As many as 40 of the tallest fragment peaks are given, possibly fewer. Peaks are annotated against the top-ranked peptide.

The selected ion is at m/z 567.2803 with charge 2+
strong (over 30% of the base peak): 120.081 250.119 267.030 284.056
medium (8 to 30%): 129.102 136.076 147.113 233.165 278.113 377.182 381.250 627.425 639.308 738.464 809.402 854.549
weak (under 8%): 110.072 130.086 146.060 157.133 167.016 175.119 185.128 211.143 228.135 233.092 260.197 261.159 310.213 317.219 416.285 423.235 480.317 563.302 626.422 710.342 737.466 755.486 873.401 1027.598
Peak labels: {"imm F": 120.08, "y1-18": 129.10, "y1-17": 130.09, "imm Y": 136.08, "y1": 147.11, "a2": 233.17, "y2": 260.20, "b2": 261.16, "y5": 563.30, "y6": 710.34, "y7-64": 809.40, "y7": 873.40}
Sequence: FLYM[Oxidation]TSDLK
Confidence in the match: 0.99
Modifications: oxidation on M4 | Molecular formula: C52H80N10O16S | Error: -1.2 ppm | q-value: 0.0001 | From protein: Glutathione S-transferase kappa 1 (gstk1, A0AB32T2G0) | Position in protein: 63-71 | Species: Danio rerio | Order not fixed by the main ion series: F1-L2, T5-D7

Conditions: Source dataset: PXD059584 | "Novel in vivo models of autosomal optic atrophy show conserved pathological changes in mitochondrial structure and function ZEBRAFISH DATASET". This one is from Danio rerio. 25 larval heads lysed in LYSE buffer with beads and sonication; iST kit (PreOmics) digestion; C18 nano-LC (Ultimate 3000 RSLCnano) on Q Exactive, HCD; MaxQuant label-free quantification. Sample conditions: material: larval heads. The digest was prepared with trypsin. The mass spectrometer used for acquisition was Q Exactive. Where isotope peaks gave a fragment's charge, it was converted to its singly charged m/z.